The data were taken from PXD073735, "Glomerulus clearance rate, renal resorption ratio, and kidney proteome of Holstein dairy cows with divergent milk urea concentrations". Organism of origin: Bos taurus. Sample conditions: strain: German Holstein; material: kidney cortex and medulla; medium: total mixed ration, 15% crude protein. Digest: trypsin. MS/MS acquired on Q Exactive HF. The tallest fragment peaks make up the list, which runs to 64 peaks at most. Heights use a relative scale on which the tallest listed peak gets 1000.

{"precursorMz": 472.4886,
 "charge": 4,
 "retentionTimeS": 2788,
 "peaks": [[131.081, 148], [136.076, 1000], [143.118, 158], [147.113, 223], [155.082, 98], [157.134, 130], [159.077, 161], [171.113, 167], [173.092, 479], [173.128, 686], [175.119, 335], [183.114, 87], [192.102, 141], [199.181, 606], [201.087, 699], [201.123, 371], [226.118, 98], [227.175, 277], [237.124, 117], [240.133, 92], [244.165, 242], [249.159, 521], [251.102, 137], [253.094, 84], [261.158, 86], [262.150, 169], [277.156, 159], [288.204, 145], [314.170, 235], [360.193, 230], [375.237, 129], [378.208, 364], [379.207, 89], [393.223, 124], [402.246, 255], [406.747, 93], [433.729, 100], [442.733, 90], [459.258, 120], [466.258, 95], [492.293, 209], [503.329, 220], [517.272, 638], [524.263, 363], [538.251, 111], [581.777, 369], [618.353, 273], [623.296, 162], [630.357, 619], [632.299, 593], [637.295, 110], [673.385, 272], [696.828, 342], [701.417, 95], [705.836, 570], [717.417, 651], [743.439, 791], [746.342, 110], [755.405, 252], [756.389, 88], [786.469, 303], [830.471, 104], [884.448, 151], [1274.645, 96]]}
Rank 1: LYTVFTDYEHDKISR (prob. 0.99)
Modified residues: none | Cleavages seen: 13 of 14 | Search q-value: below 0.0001 | Protein's organism: Bos taurus | Order not shown by the fragments: L1-Y2
Peak identities:
* 136.08 = immonium Y
* 175.12 = y1+
* 249.16 = a2+
* 262.15 = y2+
* 277.16 = b2+
* 360.19 = b3-H2O+
* 375.24 = y3+
* 378.21 = b3+
* 433.73 = y7-H2O++
* 442.73 = y7++
* 459.26 = b4-H2O+
* 503.33 = y4+
* 524.26 = y8++
* 581.78 = y9++
* 618.35 = y5+
* 623.30 = y10-H2O++
* 632.30 = y10++
* 696.83 = y11-H2O++
* 705.84 = y11++
* 755.41 = y6+
* 884.45 = y7+